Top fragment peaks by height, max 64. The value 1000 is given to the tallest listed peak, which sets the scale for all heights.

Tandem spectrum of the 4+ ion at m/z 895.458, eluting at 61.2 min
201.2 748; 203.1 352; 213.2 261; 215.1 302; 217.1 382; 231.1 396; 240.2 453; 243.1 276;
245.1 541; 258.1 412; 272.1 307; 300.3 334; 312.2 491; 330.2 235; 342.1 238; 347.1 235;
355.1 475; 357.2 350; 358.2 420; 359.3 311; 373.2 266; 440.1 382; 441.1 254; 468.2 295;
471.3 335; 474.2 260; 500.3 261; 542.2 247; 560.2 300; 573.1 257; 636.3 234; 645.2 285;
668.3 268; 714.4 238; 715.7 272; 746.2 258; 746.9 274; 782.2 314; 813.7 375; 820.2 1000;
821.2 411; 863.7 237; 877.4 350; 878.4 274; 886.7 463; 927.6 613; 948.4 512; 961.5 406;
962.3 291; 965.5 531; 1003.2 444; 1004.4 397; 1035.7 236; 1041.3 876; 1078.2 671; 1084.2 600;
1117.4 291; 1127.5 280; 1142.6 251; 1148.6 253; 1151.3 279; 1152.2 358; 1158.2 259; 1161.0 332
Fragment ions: 636.3 -> y(5) | 820.2 -> y(7) | 948.4 -> y(8) | 1148.6 -> y(10) | 746.2 -> y(13)^2 | 813.7 -> y(21)^3 | 927.6 -> y(24)^3 | 1084.2 -> y(28)^3 | 201.2 -> b(2) | 330.2 -> b(3) | 573.1 -> b(5) | 668.3 -> b(6)-H2O | 1041.3 -> y(27)^3 or b(9) | 1142.6 -> b(20)-H2O^2 or y(20)-H2O^2 | 1151.3 -> y(20)^2 or b(20)^2 | 821.2 -> y(7) iso1
Peptide candidates:
- VTEQDLLEIVHYAQFETALTETVKPSTEMQK, probability 0.99
Elemental formula: C158H252N38O54S | Matched intensity: 30% | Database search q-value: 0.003 | Taxon: Bacillus subtilis | Neutral mass: 3577.803 Da | Stretches of unproven order: V1-T2, Q4-D5, E8-V10, H11-A18, L19-E21, T22-V23, P25-S26, T27-K31

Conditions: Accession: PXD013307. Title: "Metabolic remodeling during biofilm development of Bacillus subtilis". This one is from Bacillus subtilis subsp. subtilis NCIB 3610 = ATCC 6051 = DSM 10. Protease: trypsin. Note that fragmentation was by HCD. Fragment m/z values are accurate only to about 0.5.